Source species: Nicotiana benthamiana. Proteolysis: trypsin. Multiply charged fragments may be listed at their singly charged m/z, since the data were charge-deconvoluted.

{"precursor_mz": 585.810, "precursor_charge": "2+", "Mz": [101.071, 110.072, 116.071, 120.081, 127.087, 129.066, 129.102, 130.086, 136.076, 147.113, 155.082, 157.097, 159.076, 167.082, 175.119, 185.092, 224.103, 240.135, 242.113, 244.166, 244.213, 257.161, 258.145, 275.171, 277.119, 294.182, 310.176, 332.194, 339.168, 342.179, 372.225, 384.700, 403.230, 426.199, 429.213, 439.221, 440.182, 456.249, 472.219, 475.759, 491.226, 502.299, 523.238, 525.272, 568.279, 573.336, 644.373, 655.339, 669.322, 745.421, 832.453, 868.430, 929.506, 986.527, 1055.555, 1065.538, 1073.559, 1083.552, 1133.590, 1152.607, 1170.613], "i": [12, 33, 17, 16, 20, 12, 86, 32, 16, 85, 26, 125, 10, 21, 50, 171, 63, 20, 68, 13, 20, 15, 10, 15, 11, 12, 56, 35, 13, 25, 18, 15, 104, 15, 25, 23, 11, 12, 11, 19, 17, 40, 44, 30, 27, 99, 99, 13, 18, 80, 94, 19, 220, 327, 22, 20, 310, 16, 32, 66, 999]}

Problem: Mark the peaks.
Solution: 101.071 Imm-Q, 127.087 GP-CO internal, 129.066 AG internal, 129.102 y1-H2O, 130.086 y1-NH3, 147.113 y1, 155.082 GP internal, 157.097 a2, 167.082 b2-H2O, 185.092 b2, 224.103 b3-H2O, 242.113 b3, 257.161 y2-H2O, 258.145 y2-NH3, 275.171 y2, 332.194 y3, 339.168 b4, 403.230 y4, 426.199 b5, 456.249 y10-H2O++, 502.299 y5, 573.336 y6, 644.373 y7, 669.322 b8, 745.421 y8, 832.453 y9, 929.506 y10, 986.527 y11, 1055.555 y12-H2O, 1073.559 y12, 1170.613 precursor

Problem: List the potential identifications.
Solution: PSGPSTAAVAGQK - 99%

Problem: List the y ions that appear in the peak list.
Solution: y1, y2, y3, y4, y5, y6, y7, y8, y9, y10, y11 and y12.